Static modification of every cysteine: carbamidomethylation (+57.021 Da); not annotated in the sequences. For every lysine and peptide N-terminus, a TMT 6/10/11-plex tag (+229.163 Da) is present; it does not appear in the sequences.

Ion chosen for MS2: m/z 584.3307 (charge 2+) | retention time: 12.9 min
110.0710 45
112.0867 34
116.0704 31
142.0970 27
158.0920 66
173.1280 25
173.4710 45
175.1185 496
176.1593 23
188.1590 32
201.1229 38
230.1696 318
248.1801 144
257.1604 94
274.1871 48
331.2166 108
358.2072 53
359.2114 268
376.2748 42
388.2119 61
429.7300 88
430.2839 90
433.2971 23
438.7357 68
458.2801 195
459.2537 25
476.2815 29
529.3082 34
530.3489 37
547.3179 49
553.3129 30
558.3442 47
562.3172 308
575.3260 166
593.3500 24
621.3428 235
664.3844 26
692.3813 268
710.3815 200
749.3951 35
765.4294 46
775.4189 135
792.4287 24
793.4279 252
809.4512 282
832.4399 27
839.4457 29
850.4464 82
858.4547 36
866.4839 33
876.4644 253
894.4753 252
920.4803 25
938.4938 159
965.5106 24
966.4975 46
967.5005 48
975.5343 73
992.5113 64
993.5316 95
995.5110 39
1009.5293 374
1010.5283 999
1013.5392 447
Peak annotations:
  175.1185 y1
  274.1871 y2
  476.2815 y4
  547.3179 y5
  710.3815 y6
  809.4512 y7
  359.2114 b1
  458.2801 b2
  621.3428 b3
  692.3813 b4
  793.4279 b5
  894.4753 b6
  158.0920 y1-NH3
  257.1604 y2-NH3
  358.2072 y3-NH3
  459.2537 y4-NH3
  529.3082 y5-H2O
  792.4287 y7-NH3
  775.4189 b5-H2O
  876.4644 b6-H2O
  975.5343 b7-H2O
  331.2166 a1
  430.2839 a2
  593.3500 a3
  664.3844 a4
  765.4294 a5
  866.4839 a6
  575.3260 p-H2O(2+)
  173.1280 int TV-CO
  201.1229 int TV
  112.0867 Imm-R-NH3
  230.1696 tag ion
Suggested sequence: EVYATTVR (99%)
PTMs: only the fixed ones
Mass error: -2.6 ppm
Share of listed intensity explained: 54%
Protein match: RmlD-like substrate binding domain-containing protein (CTHT_0047820, G0SAU5)
Position in protein: 36-43
Organism: Chaetomium thermophilum
Order not fixed by the main ion series: none

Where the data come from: Sample origin: Thermochaetoides thermophila. Recorded for this sample: strain: CGMCC 3.17990; material: mycelium; medium: CCM medium; time: 3 days growth; temperature: 30, 50 and 55 °C mixed in one TMT set; fraction: 18. The proteins were cleaved with trypsin. How were the spectra acquired? On Q Exactive Plus, using HCD.